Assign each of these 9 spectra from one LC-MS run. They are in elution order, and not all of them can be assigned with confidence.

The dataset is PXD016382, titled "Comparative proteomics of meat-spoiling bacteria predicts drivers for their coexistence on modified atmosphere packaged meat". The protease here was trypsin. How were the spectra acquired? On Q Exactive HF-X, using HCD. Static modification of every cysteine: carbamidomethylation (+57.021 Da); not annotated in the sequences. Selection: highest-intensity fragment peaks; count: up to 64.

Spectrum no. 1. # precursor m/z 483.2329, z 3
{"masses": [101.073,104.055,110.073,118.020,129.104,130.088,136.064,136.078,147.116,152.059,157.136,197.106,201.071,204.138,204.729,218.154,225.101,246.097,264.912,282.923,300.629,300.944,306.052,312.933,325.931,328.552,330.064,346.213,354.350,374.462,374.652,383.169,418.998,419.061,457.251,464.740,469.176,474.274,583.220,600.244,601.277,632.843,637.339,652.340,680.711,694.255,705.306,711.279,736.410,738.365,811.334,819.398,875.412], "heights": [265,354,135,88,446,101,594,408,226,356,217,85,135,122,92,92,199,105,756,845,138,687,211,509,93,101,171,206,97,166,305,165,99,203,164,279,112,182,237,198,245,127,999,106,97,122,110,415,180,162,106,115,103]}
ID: SHDENQVYQQAK isolated at M+1 - 0.99
Modifications: none; Calculated monoisotopic mass: 1445.6535 Da; Matched intensity: 36%; Stretches of unproven order: S1-H2, D3-E4
Fragment annotation: 101.073: immonium Q | 110.073: immonium H | 129.104: y1-H2O | 130.088: y1-NH3 | 136.078: immonium Y | 147.116: y1 | 197.106: a2 | 218.154: y2 | 225.101: b2 | 346.213: y3 | 457.251: y4-NH3 | 469.176: b4 | 474.274: y4 | 583.220: b5 | 637.339: y5 | 694.255: b6-NH3 | 711.279: b6 | 736.410: y6

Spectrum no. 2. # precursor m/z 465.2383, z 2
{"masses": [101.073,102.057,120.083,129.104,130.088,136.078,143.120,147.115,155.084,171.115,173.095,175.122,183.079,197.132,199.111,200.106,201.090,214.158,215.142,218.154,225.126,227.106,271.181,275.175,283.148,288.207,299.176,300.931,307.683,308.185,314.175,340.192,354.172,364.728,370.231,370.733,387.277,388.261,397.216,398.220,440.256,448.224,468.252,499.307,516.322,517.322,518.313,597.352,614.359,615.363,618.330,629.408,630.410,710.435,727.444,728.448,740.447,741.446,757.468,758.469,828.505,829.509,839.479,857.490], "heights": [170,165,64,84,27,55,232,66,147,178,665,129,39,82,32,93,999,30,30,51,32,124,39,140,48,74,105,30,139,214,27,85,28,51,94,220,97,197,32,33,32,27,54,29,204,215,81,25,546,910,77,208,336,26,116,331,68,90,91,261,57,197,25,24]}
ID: FYGIGESR isolated at M+1 - 0.30
Fragment annotation: 120.083: immonium F | 136.078: immonium Y | 175.122: y1 | 283.148: a2 | 448.224: y4 | 618.330: y6

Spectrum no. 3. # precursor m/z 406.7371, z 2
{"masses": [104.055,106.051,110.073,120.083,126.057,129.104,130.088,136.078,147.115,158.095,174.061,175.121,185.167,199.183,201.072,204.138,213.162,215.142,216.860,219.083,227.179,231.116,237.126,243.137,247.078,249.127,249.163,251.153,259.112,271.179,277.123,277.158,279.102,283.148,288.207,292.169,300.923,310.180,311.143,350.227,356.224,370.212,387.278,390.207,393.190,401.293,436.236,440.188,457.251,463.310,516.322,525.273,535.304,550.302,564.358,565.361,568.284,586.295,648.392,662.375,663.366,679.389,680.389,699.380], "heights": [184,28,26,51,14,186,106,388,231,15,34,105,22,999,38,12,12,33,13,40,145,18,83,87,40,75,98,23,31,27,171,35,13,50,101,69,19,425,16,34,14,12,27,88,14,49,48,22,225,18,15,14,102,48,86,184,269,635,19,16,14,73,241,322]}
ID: YLVGFGR isolated at M+1 - 0.60
Fragment annotation: 120.083: immonium F | 136.078: immonium Y | 158.095: y1-NH3 | 175.121: y1 | 249.163: a2 | 277.158: b2 | 436.236: y4 | 535.304: y5 | 648.392: y6

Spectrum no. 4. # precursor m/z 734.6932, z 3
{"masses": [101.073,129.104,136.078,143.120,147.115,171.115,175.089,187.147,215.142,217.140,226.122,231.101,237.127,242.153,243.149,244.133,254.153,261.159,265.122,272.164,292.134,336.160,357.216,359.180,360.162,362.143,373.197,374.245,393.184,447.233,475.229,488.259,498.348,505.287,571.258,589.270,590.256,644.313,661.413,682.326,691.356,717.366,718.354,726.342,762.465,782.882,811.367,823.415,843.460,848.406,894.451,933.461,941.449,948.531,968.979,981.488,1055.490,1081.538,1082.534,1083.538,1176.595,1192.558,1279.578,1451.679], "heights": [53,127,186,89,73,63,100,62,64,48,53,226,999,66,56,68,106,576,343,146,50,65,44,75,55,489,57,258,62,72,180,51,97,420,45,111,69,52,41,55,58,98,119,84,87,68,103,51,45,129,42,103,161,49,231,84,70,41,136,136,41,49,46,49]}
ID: TYAGIMITASHNPAEYNGYK isolated at M+1 - 0.99
Modifications: none; Calculated monoisotopic mass: 2200.0259 Da; Matched intensity: 39%; Stretches of unproven order: T1-Y2, T8-A9, P13-E15, Y16-Y19
Fragment annotation: 129.104: y1-H2O | 136.078: immonium Y | 147.115: y1 | 237.127: a2 | 242.153: int(AGI) | 265.122: b2 | 292.134: int(YAG) | 336.160: b3 | 373.197: int(AGIM) | 393.184: b4 | 488.259: b5-H2O | 644.313: y5 | 726.342: y13++ | 782.882: y14++ | 848.406: y15++ | 933.461: y17++ | 941.449: y8 | 968.979: y18++ | 1055.490: y9 | 1192.558: y10 | 1279.578: y11 | 1451.679: y13

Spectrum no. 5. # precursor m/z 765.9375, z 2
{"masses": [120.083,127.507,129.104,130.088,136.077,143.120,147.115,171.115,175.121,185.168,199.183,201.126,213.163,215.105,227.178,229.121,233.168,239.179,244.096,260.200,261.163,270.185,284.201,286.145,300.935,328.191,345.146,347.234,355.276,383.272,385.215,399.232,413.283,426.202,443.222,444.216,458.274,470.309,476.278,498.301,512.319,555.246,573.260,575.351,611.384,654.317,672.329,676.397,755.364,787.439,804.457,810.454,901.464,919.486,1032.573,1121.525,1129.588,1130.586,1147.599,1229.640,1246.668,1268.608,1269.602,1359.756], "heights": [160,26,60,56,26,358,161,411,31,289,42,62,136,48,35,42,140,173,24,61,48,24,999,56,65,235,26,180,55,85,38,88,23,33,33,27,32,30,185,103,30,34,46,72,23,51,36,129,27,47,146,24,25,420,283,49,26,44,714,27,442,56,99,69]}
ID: GIIVDIDQTVESIK isolated at M+1 - 0.99
Modifications: none; Calculated monoisotopic mass: 1528.8348 Da; Matched intensity: 80%; Stretches of unproven order: G1-I2
Fragment annotation: 129.104: y1-H2O | 130.088: y1-NH3 | 143.120: a2 | 147.115: y1 | 171.115: b2 | 185.168: int(IV-CO) | 199.183: int(II-CO) | 201.126: int(TV) | 213.163: int(IV) | 215.105: int(VD) | 227.178: int(II) | 229.121: int(DI) | 244.096: int(DQ) | 260.200: y2 | 284.201: b3 | 328.191: int(IVD) | 345.146: int(DQT) | 347.234: y3 | 355.276: a4 | 383.272: b4 | 443.222: int(VDID) | 444.216: int(DQTV) | 476.278: y4 | 498.301: b5 | 575.351: y5 | 611.384: b6 | 676.397: y6 | 804.457: y7 | 919.486: y8 | 1032.573: y9 | 1129.588: y10-H2O | 1130.586: y10-H2O isotope | 1147.599: y10 | 1229.640: y11-NH3 | 1246.668: y11 | 1359.756: y12

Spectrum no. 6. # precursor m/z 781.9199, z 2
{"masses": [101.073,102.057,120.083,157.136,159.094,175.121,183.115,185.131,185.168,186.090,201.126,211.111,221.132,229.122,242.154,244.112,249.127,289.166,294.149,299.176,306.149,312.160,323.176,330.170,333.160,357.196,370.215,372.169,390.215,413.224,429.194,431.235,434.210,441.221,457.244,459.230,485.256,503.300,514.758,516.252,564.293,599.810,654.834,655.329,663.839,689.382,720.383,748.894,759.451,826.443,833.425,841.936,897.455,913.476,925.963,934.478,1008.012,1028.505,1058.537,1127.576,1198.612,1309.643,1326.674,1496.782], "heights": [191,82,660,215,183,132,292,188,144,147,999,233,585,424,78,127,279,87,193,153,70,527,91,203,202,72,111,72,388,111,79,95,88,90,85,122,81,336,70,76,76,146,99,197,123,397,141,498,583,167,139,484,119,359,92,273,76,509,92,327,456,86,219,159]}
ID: none found

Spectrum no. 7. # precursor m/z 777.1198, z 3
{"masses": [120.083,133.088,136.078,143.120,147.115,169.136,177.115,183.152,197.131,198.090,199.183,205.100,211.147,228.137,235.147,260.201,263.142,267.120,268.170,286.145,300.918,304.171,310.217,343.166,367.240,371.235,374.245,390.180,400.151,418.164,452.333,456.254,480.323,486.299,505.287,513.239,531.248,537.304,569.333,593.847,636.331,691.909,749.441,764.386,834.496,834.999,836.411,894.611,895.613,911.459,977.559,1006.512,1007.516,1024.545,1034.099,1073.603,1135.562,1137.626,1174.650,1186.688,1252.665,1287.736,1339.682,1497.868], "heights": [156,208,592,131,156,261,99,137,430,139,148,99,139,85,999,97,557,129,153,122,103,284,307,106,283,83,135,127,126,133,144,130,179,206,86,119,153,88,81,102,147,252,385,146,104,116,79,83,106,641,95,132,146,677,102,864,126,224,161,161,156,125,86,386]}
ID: YVLDGIGLPILSDDLIENIKK isolated at M+1 - 0.90
Modifications: none; Calculated monoisotopic mass: 2327.2988 Da; Matched intensity: 32%; Stretches of unproven order: Y1-V2, L3-I6, G7-L8, P9-I10, S12-K20
Fragment annotation: 136.078: immonium Y | 147.115: y1 | 228.137: int(GIG) | 235.147: a2 | 263.142: b2 | 268.170: int(GLP) | 286.145: int(LDG) | 343.166: int(DGIG) | 691.909: y12-H2O++ | 749.441: y13++ | 834.496: y15++ | 834.999: y15++ isotope | 1174.650: y10 | 1287.736: y11 | 1497.868: y13

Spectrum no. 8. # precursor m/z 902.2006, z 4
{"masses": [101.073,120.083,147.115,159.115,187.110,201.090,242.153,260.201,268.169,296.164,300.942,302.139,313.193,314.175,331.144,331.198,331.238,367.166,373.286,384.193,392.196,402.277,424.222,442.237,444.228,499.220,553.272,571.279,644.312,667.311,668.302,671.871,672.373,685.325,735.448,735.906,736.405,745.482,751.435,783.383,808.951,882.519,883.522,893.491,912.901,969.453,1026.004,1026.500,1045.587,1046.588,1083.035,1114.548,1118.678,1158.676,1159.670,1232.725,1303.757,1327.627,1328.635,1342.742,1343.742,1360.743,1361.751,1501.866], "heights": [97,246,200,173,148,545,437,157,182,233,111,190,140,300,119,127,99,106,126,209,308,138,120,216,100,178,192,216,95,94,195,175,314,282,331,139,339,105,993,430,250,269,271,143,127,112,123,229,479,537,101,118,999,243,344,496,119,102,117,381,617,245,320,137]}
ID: LPEILAAMEEDDLLLITADHGNDPSFPGTDHTR isolated at M+2 - 0.60
Fragment annotation: 120.083: immonium F | 392.196: y7++ | 783.383: y7 | 969.453: y18++ | 1026.004: y19++ | 1026.500: y19++ isotope | 1114.548: y10 | 1327.627: b12 | 1328.635: b12 isotope

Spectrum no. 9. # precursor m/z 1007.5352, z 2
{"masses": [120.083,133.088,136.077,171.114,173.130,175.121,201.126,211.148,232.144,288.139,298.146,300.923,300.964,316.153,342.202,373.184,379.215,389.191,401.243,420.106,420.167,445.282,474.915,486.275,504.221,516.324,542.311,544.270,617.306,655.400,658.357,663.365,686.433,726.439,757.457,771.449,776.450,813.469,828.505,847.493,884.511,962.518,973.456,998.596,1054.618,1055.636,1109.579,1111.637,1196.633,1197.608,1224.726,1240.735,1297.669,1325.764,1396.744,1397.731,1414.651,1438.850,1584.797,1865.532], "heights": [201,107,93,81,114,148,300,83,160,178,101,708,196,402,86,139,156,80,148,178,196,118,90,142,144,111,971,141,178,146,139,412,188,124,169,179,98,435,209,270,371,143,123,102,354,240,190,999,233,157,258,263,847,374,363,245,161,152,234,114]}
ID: LSDIGMVTSFDAIGNLFGR isolated at M+1 - 0.90
Modifications: none; Calculated monoisotopic mass: 2012.0037 Da; Matched intensity: 34%; Stretches of unproven order: L1-S2, G5-M6, G14-L16
Fragment annotation: 120.083: immonium F | 173.130: a2 | 175.121: y1 | 201.126: b2 | 232.144: y2 | 288.139: int(GMV) | 298.146: b3-H2O | 316.153: b3 | 379.215: y3 | 389.191: int(GMVT) | 617.306: b6 | 663.365: y6 | 776.450: y7 | 847.493: y8 | 962.518: y9 | 1109.579: y10 | 1196.633: y11 | 1297.669: y12 | 1396.744: y13 | 1584.797: y15